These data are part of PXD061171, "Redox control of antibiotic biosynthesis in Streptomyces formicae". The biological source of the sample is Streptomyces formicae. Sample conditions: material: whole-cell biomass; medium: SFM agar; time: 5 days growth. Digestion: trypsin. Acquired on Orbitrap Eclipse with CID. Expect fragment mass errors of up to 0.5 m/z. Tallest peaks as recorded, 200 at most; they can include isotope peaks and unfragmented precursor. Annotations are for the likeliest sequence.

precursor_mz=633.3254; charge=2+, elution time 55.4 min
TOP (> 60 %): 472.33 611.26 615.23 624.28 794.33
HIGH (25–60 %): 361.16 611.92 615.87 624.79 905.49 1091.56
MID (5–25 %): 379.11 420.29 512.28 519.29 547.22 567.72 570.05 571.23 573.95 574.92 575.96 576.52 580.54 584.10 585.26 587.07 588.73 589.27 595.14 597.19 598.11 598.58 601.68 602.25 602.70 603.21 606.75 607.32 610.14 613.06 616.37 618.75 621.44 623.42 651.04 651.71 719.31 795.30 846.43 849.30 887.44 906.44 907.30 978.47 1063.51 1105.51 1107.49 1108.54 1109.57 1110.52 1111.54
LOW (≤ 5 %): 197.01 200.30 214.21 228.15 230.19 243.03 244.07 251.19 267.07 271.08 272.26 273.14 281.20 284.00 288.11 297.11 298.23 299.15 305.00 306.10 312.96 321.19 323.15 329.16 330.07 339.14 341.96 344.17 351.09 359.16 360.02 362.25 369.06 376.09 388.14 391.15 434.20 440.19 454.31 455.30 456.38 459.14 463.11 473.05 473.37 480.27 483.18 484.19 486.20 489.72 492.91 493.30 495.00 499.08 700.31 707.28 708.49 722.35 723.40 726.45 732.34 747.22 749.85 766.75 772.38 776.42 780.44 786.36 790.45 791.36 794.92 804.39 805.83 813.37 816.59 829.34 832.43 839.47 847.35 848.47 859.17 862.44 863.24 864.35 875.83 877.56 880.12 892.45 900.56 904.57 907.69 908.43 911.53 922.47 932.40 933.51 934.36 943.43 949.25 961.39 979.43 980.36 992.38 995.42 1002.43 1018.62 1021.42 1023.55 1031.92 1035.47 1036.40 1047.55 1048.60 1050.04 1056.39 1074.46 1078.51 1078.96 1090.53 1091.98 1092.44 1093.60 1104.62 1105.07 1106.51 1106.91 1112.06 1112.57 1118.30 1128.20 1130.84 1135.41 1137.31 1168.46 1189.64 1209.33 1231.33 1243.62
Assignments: 361.16 = y2 +WR; 547.22 = y4 +GE; 846.43 = y7 +VAE; 420.29 = b1 +[TMTpro]-D; 519.29 = b2 +V; 719.31 = b4 +AE; 776.42 = b5 +G; 905.49 = b6 +E; 1091.56 = b7 +W; 887.44 = b6-H2O; 1063.51 = a7; 624.28 = prec-H2O++; 362.25 = y2 M+1; 847.35 = y7 M+1; 906.44 = b6 M+1
Top candidate: [TMTpro]-DVAEGEWR (confidence 95%)
Modifications: a TMTpro tag on the N-terminus; Chemical formula: C49[13C]7H85N13[15N]2O18; Monoisotopic mass: 1264.6373 Da; Error: -0.8 ppm; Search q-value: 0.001; Taxon: Streptomyces formicae